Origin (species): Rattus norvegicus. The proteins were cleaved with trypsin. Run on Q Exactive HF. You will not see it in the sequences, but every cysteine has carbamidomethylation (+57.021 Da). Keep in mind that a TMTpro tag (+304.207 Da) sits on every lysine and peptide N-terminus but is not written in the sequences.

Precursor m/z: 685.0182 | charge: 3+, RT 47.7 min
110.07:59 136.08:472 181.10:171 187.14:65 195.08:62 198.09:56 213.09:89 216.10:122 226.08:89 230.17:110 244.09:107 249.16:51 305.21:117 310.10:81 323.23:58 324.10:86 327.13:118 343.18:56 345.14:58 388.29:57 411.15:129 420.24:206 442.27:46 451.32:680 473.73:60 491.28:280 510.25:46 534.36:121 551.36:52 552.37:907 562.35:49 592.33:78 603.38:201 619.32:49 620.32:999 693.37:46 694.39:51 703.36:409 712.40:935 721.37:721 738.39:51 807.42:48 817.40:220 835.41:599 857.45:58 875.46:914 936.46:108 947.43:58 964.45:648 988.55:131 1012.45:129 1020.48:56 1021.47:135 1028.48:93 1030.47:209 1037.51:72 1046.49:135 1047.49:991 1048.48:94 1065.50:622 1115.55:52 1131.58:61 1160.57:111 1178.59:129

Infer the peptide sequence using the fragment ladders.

Charge 3+ and m/z 685.0182 put the neutral mass of the precursor at 2052.033 Da.

We read the y series from the C-terminus, starting from water plus a proton (19.018):
y1 451.32: +432.30 = K(+304.21)
y2 552.37: +101.05 = T
y3 712.40: +160.03 = C(+57.02)
y4 875.46: +163.06 = Y
y5 988.55: +113.09 = L/I
Gap from the last y ion to MH+: 1064.49 = an unread stretch

With a proton (1.007) as the starting point, the b ladder from the N-terminus reads:
b1 420.24: +419.23 = D with the terminal +304.21
b2 491.28: +71.04 = A
b3 620.32: +129.04 = E
b4 721.37: +101.05 = T
b5 835.41: +114.04 = N
b6 964.45: +129.04 = E
b7 1065.50: +101.05 = T
b8 1178.59: +113.09 = L/I

The assignment is DAETNETIYCTK, and calculation gives its mass as 2052.033 Da. Telling L from I takes more than these masses.

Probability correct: 99%
Explained peaks: 620.32 b3, 1047.49 b7-H2O, 712.40 y3, 875.46 y4, 552.37 y2, 721.37 b4, 451.32 y1, 964.45 b6, 1065.50 b7, 835.41 b5, 136.08 Y immonium, 703.36 b4-H2O, 491.28 b2, 817.40 y11^2, 420.24 b1, 988.55 y5, 1178.59 b8, 216.10 int. TN, 534.36 y2-H2O, 327.13 int. ETN-H2O, 305.21 whole tag, 1160.57 b8-H2O, 936.46 a6, 244.09 int. NE, 1048.48 b7-NH3, 226.08 int. NE-H2O, 324.10 int. YC, 592.33 a3, 1037.51 a7, 345.14 int. ETN, 947.43 b6-NH3, 857.45 y4-H2O, 198.09 int. TN-H2O, 694.39 y3-H2O, 807.42 a5, 693.37 a4